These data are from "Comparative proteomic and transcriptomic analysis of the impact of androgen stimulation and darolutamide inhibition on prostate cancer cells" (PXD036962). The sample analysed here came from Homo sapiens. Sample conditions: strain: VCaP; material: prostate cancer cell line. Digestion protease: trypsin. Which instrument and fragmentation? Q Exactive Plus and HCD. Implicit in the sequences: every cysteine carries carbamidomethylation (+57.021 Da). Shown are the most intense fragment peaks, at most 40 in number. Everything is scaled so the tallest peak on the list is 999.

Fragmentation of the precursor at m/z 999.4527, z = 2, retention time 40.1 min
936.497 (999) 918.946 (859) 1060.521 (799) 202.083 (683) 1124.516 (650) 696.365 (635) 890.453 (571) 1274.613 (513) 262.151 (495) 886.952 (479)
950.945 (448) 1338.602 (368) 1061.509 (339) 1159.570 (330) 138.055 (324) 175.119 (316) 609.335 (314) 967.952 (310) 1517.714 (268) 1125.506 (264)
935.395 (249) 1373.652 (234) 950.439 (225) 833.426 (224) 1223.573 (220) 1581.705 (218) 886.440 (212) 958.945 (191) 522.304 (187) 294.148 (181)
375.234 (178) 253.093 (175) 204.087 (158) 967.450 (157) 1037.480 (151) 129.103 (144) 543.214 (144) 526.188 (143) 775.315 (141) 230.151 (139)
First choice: NSSQGSVDVSM(ox)GHSSFISR
Reliability: 99%
Modifications: oxidation on M11; Molecular formula: C80H128N26O32S; Error: -0.0 ppm; Explained intensity: 52%; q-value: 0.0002; From protein: Forkhead box protein K2 (FOXK2, Q01167); Position in protein: 59-77; Organism: Homo sapiens; Neutral mass: 1996.891 Da
Peak assignments:
175.119,y1+
262.151,y2+
375.234,y3+
522.304,y4+
609.335,y5+
696.365,y6+
833.426,y7+
890.453,y8+
1037.480,y9+
1124.516,y10+
1223.573,y11+
1338.602,y12+
202.083,b2+
775.315,b8+
1060.521,y10-CH4SO+
1274.613,y12-CH4SO+
543.214,b6-H2O+
967.450,p-CH4SO++
967.952,p-CH4SO++ M+1